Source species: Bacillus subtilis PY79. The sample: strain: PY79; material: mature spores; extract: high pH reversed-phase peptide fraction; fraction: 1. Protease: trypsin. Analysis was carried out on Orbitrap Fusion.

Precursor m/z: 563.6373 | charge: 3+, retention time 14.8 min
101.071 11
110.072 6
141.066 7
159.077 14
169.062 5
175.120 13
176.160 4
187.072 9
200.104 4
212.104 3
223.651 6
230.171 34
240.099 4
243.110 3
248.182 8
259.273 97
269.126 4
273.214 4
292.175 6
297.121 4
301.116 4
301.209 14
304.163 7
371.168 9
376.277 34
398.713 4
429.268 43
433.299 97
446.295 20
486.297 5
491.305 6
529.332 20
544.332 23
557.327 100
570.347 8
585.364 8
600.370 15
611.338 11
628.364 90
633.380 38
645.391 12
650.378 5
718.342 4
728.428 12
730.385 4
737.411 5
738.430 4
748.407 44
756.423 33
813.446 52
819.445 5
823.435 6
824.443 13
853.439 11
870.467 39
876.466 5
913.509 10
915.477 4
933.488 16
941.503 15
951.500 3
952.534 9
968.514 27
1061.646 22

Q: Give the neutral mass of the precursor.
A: 1687.890 Da, calculated as (m/z − 1.00728) × 3.

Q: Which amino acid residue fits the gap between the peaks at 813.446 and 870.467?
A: The separation is 57.021, consistent with glycine (G) at residue mass 57.021.

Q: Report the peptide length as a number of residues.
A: Length: 13 residues.

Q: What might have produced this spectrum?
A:
1. [TMT6plex]-AQQAQGGAN[Deamidated]AEGK[TMT6plex] (very high)

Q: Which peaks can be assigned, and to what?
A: 376.277 -> y1, 433.299 -> y2, 633.380 -> y4, 748.407 -> y5, 819.445 -> y6, 876.466 -> y7, 933.488 -> y8, 301.209 -> b1, 429.268 -> b2, 557.327 -> b3, 628.364 -> b4, 756.423 -> b5, 813.446 -> b6, 870.467 -> b7, 941.503 -> b8, 544.332 -> y3-H2O, 915.477 -> y8-H2O, 611.338 -> b4-NH3, 853.439 -> b7-NH3, 273.214 -> a1, 529.332 -> a3, 600.370 -> a4, 728.428 -> a5, 913.509 -> a8, 159.077 -> internal AN[Deamidated]-CO, 187.072 -> internal AN[Deamidated], 200.104 -> internal QA, 243.110 -> internal QGG, 301.116 -> internal GGAN[Deamidated], 101.071 -> imm Q, 230.171 -> cleaved tag

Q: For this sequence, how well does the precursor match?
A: A theoretical m/z of 563.6371 puts the error at +0.3 ppm.

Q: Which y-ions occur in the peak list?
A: y1, y2, y4, y5, y6, y7 and y8.

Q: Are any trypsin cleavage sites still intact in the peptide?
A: Zero missed sites.